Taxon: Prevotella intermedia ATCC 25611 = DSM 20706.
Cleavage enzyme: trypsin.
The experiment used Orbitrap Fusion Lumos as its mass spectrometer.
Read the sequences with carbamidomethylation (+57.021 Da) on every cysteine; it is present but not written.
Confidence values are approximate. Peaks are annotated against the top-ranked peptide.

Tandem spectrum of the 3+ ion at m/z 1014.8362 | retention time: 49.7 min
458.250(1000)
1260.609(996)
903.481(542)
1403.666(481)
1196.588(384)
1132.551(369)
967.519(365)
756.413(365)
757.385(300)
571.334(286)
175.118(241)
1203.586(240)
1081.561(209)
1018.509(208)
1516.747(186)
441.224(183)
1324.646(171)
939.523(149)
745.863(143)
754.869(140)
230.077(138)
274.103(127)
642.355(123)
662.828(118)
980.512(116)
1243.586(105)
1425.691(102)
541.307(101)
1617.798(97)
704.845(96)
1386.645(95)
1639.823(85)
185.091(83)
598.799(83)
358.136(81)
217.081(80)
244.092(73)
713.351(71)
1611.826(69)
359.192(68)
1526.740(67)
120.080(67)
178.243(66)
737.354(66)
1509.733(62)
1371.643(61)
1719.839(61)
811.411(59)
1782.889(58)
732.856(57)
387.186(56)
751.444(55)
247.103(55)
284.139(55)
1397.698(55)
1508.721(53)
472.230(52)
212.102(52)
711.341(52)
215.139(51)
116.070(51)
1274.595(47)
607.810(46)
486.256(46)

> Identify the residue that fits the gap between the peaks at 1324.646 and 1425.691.
Subtraction gives 101.045, which matches the residue mass of threonine (T) (101.048).

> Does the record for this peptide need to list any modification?
Yes, as follows: methylation on E16.

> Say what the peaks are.
mz,ion
120.080,immonium F
175.118,y1
215.139,int. TL
217.081,b2
230.077,int. ND
244.092,int. DQ
274.103,b3
284.139,int. PW
358.136,int. NDQ
359.192,a4
387.186,b4
441.224,y3-NH3
458.250,y3
486.256,b5
571.334,y4
598.799,b11^2
642.355,b6
662.828,b12^2
713.351,b13^2
754.869,b14-H2O^2
756.413,y6
757.385,b7
811.411,b15-H2O^2
903.481,y7
939.523,a9
967.519,b9
1018.509,y8
1081.561,b10
1132.551,y9
1196.588,b11
1203.586,y10
1243.586,y11-NH3
1260.609,y11
1324.646,b12
1386.645,y12-NH3
1397.698,a13
1403.666,y12
1425.691,b13
1508.721,b14-H2O
1509.733,b14-H2O M+1
1516.747,y13
1526.740,b14
1611.826,a15
1617.798,y14
1639.823,b15
1782.889,b16

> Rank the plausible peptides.
TDGLVRDPINDQTTLE(+14.02)GANDFGQLPWR
P(correct): 90%

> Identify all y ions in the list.
y1, y3, y4, y6, y7, y8, y9, y10, y11, y12, y13 and y14.

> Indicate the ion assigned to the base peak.
The annotation at m/z 458.250 is y3, which stands for the last 3 residues (PWR), charge 1+.

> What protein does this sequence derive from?
Efflux transporter outer membrane subunit (D2S45_00540, A0A3R8G7R4), residues 33 to 59; the same sequence is also encoded elsewhere (other genes: 6).